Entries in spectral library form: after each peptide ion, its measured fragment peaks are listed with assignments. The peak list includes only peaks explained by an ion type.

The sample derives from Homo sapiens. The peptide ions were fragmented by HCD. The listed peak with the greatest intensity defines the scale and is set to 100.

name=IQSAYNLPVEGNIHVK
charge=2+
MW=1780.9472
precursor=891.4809
#1 136.076 (4) "imm Y"
#2 228.135 (2) "NL internal"
#3 237.134 (3) "HV internal"
#4 242.151 (13) "b2"
#5 246.179 (2) "y2"
#6 278.114 (4) "YN internal"
#7 310.213 (2) "LPV internal"
#8 311.171 (4) "b3-H2O"
#9 322.138 (3) "SAY internal"
#10 329.182 (3) "b3"
#11 382.208 (4) "b4-H2O"
#12 383.239 (10) "y3"
#13 391.201 (2) "YNL internal"
#14 436.185 (2) "SAYN internal"
#15 563.280 (2) "b5"
#16 659.314 (3) "b6-H2O"
#17 660.297 (14) "b6-NH3"
#18 667.391 (10) "y6"
#19 773.395 (2) "b7-NH3"
#20 790.409 (4) "b7"
#21 796.431 (10) "y7"
#22 992.552 (100) "y9"
#23 1219.667 (19) "y11"
#24 1382.751 (12) "y12"
#25 1453.762 (3) "y13"
#26 1540.813 (11) "y14"
Match confidence: high

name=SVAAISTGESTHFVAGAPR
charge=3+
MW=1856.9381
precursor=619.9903
#1 102.056 (6) "imm E"
#2 110.072 (40) "imm H"
#3 115.088 (7) "AA-CO internal"
#4 120.082 (46) "imm F"
#5 143.082 (14) "AA internal"
#6 157.135 (7) "AI-CO internal"
#7 158.093 (6) "y1-NH3"
#8 159.077 (6) "TG internal"
#9 159.114 (100) "a2"
#10 171.114 (12) "VA internal"
#11 173.129 (7) "IS-CO internal"
#12 175.120 (30) "y1"
#13 185.129 (5) "AI internal"
#14 187.109 (41) "b2"
#15 201.124 (7) "IS internal"
#16 228.136 (6) "VAG internal"
#17 255.147 (12) "y2-NH3"
#18 258.147 (35) "b3"
#19 272.174 (11) "y2"
#20 301.187 (6) "a4"
#21 329.185 (14) "b4"
#22 400.233 (11) "y4"
#23 471.270 (17) "y5"
#24 570.343 (23) "y6"
#25 630.352 (25) "b7"
#26 708.847 (6) "y14++"
#27 717.409 (35) "y7"
#28 854.463 (15) "y8"
#29 955.506 (14) "y9"
#30 1042.540 (11) "y10"
#31 1228.616 (6) "y12"
Match confidence: high

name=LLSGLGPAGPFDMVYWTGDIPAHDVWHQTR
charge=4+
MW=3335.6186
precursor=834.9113
#1 110.071 (7) "imm H"
#2 120.081 (11) "imm F"
#3 136.076 (47) "imm Y"
#4 159.091 (46) "imm W"
#5 175.119 (9) "y1"
#6 199.180 (30) "a2"
#7 227.175 (19) "b2"
#8 258.144 (9) "LSG internal"
#9 274.103 (20) "TGD internal"
#10 322.155 (14) "YW-CO internal"
#11 350.149 (17) "YW internal"
#12 360.154 (9) "PFD internal"
#13 371.228 (14) "b4"
#14 404.225 (9) "y3"
#15 417.177 (15) "GPFD internal"
#16 456.316 (11) "a5"
#17 460.181 (9) "WTGD internal"
#18 484.313 (15) "b5"
#19 539.762 (18) "y8++"
#20 585.265 (14) "PAGPFD internal"
#21 623.806 (99) "y10++"
#22 680.349 (58) "y11++"
#23 709.427 (10) "b8"
#24 727.362 (24) "y5"
#25 737.859 (7) "y12++"
#26 766.367 (67) "y13++"
#27 807.888 (8) "y14-H2O++"
#28 816.896 (100) "y14++"
#29 826.431 (28) "y6"
#30 900.931 (6) "y15-H2O++"
#31 901.419 (12) "y15-NH3++"
#32 909.936 (69) "y15++"
#33 941.460 (31) "y7"
#34 991.467 (62) "y16++"
#35 1041.007 (8) "y17++"
#36 1041.503 (15) "y17++ isotope"
#37 1078.513 (18) "y8"
#38 1125.591 (41) "b12"
#39 1238.617 (10) "b13-H2O"
#40 1246.607 (84) "y10"
#41 1256.632 (29) "b13"
#42 1337.680 (6) "b14-H2O"
#43 1355.699 (17) "b14"
#44 1359.695 (8) "y11"
#45 1518.756 (6) "b15"
Match confidence: high

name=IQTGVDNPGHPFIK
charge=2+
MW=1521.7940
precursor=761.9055
#1 110.072 (36) "imm H"
#2 120.081 (6) "imm F"
#3 129.103 (88) "y1-H2O"
#4 130.087 (18) "y1-NH3"
#5 147.113 (33) "y1"
#6 225.124 (30) "b2-NH3"
#7 240.135 (7) "TGV-H2O internal"
#8 242.150 (66) "b2"
#9 258.146 (8) "TGV internal"
#10 260.198 (9) "y2"
#11 358.211 (9) "PFI internal"
#12 504.319 (100) "y4"
#13 795.451 (54) "y7"
#14 892.470 (8) "y8-NH3"
#15 909.492 (18) "y8"
#16 1024.528 (8) "y9"
#17 1025.526 (9) "y9 isotope"
#18 1180.607 (17) "y11"
#19 1281.647 (40) "y12"
Match confidence: high